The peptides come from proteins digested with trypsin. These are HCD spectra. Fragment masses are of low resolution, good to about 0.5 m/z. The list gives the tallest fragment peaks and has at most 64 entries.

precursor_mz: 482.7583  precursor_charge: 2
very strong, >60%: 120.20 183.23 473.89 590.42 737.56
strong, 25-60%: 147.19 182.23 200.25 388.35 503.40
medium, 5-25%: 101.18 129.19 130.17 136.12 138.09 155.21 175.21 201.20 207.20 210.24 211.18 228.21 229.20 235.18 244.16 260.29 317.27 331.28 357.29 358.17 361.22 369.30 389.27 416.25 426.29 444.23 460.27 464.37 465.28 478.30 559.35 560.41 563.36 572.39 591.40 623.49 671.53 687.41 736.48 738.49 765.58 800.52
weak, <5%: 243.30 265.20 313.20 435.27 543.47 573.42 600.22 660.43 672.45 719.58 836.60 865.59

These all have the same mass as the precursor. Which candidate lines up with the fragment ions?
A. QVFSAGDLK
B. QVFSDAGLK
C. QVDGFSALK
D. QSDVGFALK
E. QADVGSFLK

B

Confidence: very high, 99%
Assigned peaks: a1 = 101.18, imm(F) = 120.20, y1-H2O = 129.19, y1 = 147.19, a2 = 200.25, b2-H2O = 210.24, b2 = 228.21, y2 = 260.29, y3 = 317.27, b3-H2O = 357.29, y7^2+ = 369.30, y4 = 388.35, y4 isotope = 389.27, b4-H2O = 444.23, p-H2O^2+ = 473.89, y5 = 503.40, b5-H2O = 559.35, y6-H2O = 572.39, y6 = 590.42, y6 isotope = 591.40, b7-H2O = 687.41, y7 = 737.56, y7 isotope = 738.49, b8-H2O = 800.52, y8 = 836.60